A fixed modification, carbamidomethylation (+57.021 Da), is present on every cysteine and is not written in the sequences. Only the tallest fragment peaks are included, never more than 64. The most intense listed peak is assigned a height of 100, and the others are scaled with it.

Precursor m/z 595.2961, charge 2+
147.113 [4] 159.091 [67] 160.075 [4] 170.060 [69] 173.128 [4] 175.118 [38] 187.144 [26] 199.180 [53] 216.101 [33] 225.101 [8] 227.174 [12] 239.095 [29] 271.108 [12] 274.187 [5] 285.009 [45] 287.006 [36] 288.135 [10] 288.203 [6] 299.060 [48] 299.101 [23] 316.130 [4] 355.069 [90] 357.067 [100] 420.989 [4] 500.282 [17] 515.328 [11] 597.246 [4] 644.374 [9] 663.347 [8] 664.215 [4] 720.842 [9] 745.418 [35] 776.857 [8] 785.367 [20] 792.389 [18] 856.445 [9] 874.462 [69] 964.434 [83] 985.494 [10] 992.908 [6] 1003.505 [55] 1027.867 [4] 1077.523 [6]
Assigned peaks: 175.118 -> y1 | 288.203 -> y2 | 515.328 -> y4 | 644.374 -> y5 | 745.418 -> y6 | 874.462 -> y7 | 1003.505 -> y8 | 316.130 -> b2 | 856.445 -> y7-H2O | 985.494 -> y8-H2O | 288.135 -> a2 | 159.091 -> W immonium
First choice: WEETENLIR, 0.99
Mods: none
Formula: C52H80N14O18
Calculated monoisotopic mass: 1188.5775 Da
Mass error: +0.1 ppm
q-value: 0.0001
Source protein: Uncharacterized oxidoreductase F53C11.3 (decr-1.1, Q93761)
Measured neutral mass: 1188.578 Da
Residues the ladder does not order: N6-L7

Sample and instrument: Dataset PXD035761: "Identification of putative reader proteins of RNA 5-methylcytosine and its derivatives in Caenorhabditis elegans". The sample was taken from Caenorhabditis elegans. RNA pulldown study to find proteins that read 5-methylcytosine (m5C) and its oxidised derivatives (hm5C, hm5Cm, f5C) in C. elegans. Biotinylated RNA baits carrying modified cytosines in single-strand, double-strand and loop contexts were incubated with whole-worm lysates from gravid adults, with beads-only and unmodified-C baits as controls, in biological triplicate. Sample details: material: whole worm lysate, RNA bait pulldown; time: gravid adult; medium: NGM plates with E. coli HB101. The protein sample was treated with trypsin for digestion. MS instrument: Q Exactive. Fragment m/z values are singly charged equivalents where a charge could be assigned, and as recorded otherwise.